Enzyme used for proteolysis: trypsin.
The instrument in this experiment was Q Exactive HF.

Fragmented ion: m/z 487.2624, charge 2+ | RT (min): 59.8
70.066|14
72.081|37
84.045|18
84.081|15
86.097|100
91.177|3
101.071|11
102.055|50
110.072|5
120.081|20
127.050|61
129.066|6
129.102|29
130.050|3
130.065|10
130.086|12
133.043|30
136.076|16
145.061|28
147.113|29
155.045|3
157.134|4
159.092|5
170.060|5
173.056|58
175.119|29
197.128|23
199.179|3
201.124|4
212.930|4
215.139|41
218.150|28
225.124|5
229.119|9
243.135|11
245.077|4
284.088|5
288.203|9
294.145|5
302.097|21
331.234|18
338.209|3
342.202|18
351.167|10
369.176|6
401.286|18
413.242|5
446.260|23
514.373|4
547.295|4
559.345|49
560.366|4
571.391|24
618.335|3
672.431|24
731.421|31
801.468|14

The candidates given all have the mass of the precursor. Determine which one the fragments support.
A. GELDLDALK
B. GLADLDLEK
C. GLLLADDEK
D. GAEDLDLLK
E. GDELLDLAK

E fits best. The counts of b and y ions that match are 4 for A, 1 for B, 1 for C, 2 for D and 9 for E.

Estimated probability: 0.99
What each peak is: [(84.045, "imm(E-H2O)"), (84.081, "imm(K-NH3)"), (86.097, "imm(L/I)"), (102.055, "imm(E)"), (129.102, "y1-H2O"), (130.086, "y1-NH3"), (145.061, "a2"), (147.113, "y1"), (155.045, "b2-H2O"), (173.056, "b2"), (201.124, "y2-NH3"), (215.139, "int(EL-CO)"), (218.150, "y2"), (225.124, "int(EL-H2O)"), (229.119, "int(LD)"), (243.135, "int(EL)"), (245.077, "int(DE)"), (284.088, "b3-H2O"), (302.097, "b3"), (331.234, "y3"), (342.202, "int(LLD)"), (413.242, "int(LDLA)"), (446.260, "y4"), (559.345, "y5"), (672.431, "y6"), (801.468, "y7")]